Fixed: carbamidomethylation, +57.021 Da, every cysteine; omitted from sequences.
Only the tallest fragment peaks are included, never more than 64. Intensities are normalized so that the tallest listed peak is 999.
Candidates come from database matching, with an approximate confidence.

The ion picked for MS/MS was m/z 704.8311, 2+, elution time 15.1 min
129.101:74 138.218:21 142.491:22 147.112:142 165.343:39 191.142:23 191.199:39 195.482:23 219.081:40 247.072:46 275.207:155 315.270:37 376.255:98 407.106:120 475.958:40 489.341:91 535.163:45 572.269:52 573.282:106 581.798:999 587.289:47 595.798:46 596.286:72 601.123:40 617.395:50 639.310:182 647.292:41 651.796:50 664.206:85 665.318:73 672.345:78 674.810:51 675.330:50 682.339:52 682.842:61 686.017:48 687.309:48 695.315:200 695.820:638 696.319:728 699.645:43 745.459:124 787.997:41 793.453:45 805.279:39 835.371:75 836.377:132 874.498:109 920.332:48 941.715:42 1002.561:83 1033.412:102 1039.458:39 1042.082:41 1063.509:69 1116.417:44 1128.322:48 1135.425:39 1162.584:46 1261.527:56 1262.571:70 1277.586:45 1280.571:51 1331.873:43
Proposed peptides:
* MDCQEQQLTKK 99%
Modifications: only the fixed ones; Error: -0.7 ppm; Matched intensity: 66%; Bonds covered: 10 of 10; Neutral mass: 1407.648 Da; Order not shown by the fragments: none
Annotation: 129.101 y(1)-H2O, 147.112 y(1), 219.081 a(2), 247.072 b(2), 275.207 y(2), 376.255 y(3), 407.106 b(3), 489.341 y(4), 535.163 b(4), 573.282 y(9)-NH3++, 581.798 y(9)++, 617.395 y(5), 639.310 y(10)++, 664.206 b(5), 695.820 p-H2O++, 696.319 p-NH3++, 745.459 y(6), 874.498 y(7), 920.332 b(7), 1002.561 y(8), 1033.412 b(8), 1162.584 y(9), 1262.571 b(10)

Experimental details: The spectra were recorded with HCD fragmentation. The sample consists of synthetic peptides.